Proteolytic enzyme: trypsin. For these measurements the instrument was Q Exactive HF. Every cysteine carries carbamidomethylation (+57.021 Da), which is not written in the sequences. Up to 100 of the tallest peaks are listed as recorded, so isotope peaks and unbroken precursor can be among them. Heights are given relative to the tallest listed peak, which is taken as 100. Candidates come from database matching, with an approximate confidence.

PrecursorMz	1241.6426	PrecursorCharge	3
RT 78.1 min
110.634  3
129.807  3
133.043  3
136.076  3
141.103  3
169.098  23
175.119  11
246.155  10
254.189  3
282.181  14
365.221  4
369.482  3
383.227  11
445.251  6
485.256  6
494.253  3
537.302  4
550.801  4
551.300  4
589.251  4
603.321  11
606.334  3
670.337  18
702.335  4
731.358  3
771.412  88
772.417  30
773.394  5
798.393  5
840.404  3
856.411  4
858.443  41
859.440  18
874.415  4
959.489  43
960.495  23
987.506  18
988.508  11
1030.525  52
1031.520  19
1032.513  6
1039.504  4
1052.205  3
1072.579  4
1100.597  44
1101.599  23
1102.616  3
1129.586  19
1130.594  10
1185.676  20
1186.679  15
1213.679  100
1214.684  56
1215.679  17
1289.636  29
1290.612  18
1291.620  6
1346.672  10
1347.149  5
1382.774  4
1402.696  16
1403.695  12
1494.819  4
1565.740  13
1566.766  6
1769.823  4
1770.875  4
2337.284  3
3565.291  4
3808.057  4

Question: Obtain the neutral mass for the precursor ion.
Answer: From (m/z − 1.00728) × 3 we get 3721.906 Da.

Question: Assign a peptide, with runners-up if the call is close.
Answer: {"SERTDIATLLIPAITTADAGFYLCVATSPAGTAQAR": 0.99}

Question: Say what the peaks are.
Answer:
y1 175.119
y2 246.155
y4 445.251
y6 603.321
y8 771.412
y9 858.443
y10 959.489
y11 1030.525
y12 1129.586
y13 1289.636
y14 1402.696
b5 589.251
b6 702.335
b7 773.394
b8 874.415
b9 987.506
b9(2+) 494.253
b10 1100.597
b10(2+) 550.801
b11 1213.679
b8-H2O 856.411
b9-H2O(2+) 485.256
a11 1185.676
internal-PA-CO 141.103
internal-PA 169.098
internal-IPA 282.181
internal-PAIT 383.227
imm C(cam) 133.043
imm Y 136.076
b10(2+) iso1 551.300
y8 iso1 772.417
y9 iso1 859.440
y10 iso1 960.495
b9 iso1 988.508
y11 iso1 1031.520
b10 iso1 1101.599
y12 iso1 1130.594
a11 iso1 1186.679
b11 iso1 1214.684
b11 iso2 1215.679
y14 iso1 1403.695

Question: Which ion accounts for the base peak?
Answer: What appears at m/z 1213.679 is b11, namely the first 11 residues (SERTDIATLLI), charge 1+.

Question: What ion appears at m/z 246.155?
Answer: The ion at m/z 246.155 is y2, corresponding to the last 2 residues (AR), charge 1+.

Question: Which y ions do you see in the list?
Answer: y1, y2, y4, y6, y8, y9, y10, y11, y12, y13 and y14.